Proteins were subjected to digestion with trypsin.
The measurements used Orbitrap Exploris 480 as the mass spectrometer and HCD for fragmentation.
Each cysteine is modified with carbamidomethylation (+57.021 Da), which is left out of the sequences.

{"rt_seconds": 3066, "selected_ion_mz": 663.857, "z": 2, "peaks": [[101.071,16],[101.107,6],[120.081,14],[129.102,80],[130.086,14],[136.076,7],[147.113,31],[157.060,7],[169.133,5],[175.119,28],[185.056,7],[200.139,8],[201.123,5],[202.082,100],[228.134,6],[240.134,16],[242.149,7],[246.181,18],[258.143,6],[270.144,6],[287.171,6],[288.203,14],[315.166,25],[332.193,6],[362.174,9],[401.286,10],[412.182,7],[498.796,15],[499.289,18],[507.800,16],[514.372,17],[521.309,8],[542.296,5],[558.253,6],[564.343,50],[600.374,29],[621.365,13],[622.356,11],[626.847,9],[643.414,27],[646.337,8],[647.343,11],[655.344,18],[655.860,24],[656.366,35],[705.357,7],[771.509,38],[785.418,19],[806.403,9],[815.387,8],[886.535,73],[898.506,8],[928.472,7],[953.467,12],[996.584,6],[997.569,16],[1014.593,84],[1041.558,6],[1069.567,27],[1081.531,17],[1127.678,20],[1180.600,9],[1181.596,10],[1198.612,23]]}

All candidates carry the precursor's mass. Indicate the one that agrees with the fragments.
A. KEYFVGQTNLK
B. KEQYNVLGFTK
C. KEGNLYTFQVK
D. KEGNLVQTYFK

(C)

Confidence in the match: 99%
Fragment matches: 147.113 is y1, 246.181 is y2, 521.309 is y4, 622.356 is y5, 785.418 is y6, 898.506 is y7, 1069.567 is y9, 1198.612 is y10, 258.143 is b2, 315.166 is b3, 542.296 is b5, 705.357 is b6, 806.403 is b7, 953.467 is b8, 1081.531 is b9, 1180.600 is b10, 129.102 is y1-H2O, 130.086 is y1-NH3, 240.134 is b2-H2O, 412.182 is b4-NH3, 101.107 is a1, 287.171 is a3, 655.344 is prec-NH3 2+, 101.071 is Imm-Q, 120.081 is Imm-F, 136.076 is Imm-Y, 1181.596 is b10 iso1